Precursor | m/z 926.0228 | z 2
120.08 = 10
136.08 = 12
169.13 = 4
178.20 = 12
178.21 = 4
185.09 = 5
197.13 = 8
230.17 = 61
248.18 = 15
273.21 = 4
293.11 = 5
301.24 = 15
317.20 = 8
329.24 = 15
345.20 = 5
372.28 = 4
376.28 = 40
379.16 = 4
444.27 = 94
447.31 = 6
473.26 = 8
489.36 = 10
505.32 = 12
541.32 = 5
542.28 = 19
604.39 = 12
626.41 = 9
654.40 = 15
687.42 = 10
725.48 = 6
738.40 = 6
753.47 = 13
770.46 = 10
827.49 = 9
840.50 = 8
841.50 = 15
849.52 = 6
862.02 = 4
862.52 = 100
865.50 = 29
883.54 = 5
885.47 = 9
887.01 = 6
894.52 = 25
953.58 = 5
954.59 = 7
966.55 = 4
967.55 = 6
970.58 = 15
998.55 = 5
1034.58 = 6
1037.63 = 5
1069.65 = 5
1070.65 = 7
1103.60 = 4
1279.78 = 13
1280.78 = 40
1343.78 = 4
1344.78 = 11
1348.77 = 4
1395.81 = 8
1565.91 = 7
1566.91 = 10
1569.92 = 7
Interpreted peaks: [(376.28, "y1 +K[TMT6plex]"), (505.32, "y2 +E"), (604.39, "y3 +V"), (329.24, "b1 +[TMT6plex]-V"), (444.27, "b2 +D"), (541.32, "b3 +P"), (654.40, "b4 +L"), (753.47, "b5 +V"), (840.50, "b6 +S"), (953.58, "b7 +L"), (687.42, "y4-CH4SO"), (1034.58, "y7-CH4SO"), (1343.78, "y10-CH4SO"), (301.24, "a1"), (626.41, "a4"), (725.48, "a5"), (230.17, "intact tag")]
Sequence: [TMT6plex]-VDPLVSLM[Oxidation]M[Oxidation]VEK[TMT6plex]
Certainty: firm
Alternative assignments: none
Calculated monoisotopic mass: 1850.0299 Da; Precursor error: +0.6 ppm; Matched intensity: 39%; Bonds covered: 10 of 11; From protein: 26S proteasome regulatory subunit 8 (Psmc5, P62196); Residues: 131-142; Species: Mus musculus; Measured neutral mass: 1850.031 Da; Residues the ladder does not order: none

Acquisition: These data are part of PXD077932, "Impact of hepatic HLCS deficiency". The specimen is from Mus musculus. Conditions of this sample: run type: fraction series; material: liver; genotype: Hlcs floxed; time: 24 h fasted; tmt mix: eGFP-injected control and iCre-injected Hlcs liver knockout; fraction: 7. The proteins had been digested by trypsin. Spectra were recorded on Orbitrap Fusion Lumos using HCD fragmentation.